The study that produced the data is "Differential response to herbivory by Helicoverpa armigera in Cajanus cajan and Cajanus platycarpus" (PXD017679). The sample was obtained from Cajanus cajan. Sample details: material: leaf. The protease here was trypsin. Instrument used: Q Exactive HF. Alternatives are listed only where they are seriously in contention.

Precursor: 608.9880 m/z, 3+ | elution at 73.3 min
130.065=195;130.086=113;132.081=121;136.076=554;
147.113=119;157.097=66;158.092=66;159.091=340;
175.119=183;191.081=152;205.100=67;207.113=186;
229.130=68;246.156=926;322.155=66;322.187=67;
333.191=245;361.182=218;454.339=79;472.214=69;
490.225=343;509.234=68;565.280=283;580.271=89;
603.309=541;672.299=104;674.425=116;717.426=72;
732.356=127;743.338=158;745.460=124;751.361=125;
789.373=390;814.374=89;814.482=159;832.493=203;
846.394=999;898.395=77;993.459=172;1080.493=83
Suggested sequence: not identified